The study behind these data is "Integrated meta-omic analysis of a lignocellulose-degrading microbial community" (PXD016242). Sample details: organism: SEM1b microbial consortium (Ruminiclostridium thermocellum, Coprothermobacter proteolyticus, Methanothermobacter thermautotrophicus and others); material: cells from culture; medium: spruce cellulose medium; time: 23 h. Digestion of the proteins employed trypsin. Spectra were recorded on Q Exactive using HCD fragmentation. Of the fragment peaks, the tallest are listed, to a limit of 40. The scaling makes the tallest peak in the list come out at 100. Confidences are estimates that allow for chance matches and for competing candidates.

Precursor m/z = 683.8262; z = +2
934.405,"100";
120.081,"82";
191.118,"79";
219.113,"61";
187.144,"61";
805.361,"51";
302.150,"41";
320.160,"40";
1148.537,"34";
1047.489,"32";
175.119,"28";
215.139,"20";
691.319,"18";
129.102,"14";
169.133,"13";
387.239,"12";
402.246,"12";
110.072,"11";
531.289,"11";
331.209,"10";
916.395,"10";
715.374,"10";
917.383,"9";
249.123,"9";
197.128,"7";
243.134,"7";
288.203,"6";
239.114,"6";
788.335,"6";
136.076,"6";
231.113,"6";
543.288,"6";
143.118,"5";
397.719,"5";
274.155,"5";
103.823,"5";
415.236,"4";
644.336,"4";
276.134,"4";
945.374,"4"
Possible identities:
  AFTIENC(+57.02)ENIR [99%]
Chemical formula: C57H91N17O20S
Calculated monoisotopic mass: 1365.6347 Da
Protein: Polygalacturonase Pgl (pgl, L7VMH1)
Location: 414-424
Protein's organism: Thermoclostridium stercorarium
Measured neutral mass: 1365.638 Da
Interpreted peaks: 120.081 [imm(F)], 175.119 [y1], 187.144 [TI-CO internal], 191.118 [a2], 197.128 [TI-H2O internal], 215.139 [TI internal], 219.113 [b2], 231.113 [FT-H2O internal], 243.134 [IE internal], 249.123 [FT internal], 288.203 [y2], 302.150 [b3-H2O], 320.160 [b3], 402.246 [y3], 415.236 [b4-H2O], 531.289 [y4], 691.319 [y5], 788.335 [y6-NH3], 805.361 [y6], 916.395 [y7-H2O], 917.383 [y7-NH3], 934.405 [y7], 1047.489 [y8], 1148.537 [y9]